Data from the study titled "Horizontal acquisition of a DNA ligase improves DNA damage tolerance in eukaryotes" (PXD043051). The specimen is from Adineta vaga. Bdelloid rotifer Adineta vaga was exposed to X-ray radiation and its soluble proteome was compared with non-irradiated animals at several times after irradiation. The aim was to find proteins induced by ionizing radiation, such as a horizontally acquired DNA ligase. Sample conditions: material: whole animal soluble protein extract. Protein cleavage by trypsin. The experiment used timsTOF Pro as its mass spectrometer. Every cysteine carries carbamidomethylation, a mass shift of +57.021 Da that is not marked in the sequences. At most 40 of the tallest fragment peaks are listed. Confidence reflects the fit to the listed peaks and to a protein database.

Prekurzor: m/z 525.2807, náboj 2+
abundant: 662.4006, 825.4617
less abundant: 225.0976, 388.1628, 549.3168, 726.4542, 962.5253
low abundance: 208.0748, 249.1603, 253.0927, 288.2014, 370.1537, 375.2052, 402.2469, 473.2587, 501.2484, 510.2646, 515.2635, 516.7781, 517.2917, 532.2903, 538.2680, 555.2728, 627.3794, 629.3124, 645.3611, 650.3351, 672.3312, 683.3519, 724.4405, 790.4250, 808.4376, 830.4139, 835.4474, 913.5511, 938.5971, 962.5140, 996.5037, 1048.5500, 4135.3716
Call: SHYLFNLR
How sure: 0.50
Other possibilities: SHYIFNLR, probability 0.50
Annotated peaks for the leading candidate:
- 225.0976: b2
- 288.2014: y2
- 370.1537: b3-H2O
- 375.2052: int(LFN)
- 388.1628: b3
- 402.2469: y3
- 501.2484: b4
- 532.2903: y4-NH3
- 538.2680: int(YLFN)
- 549.3168: y4
- 662.4006: y5
- 808.4376: y6-NH3
- 825.4617: y6
- 962.5253: y7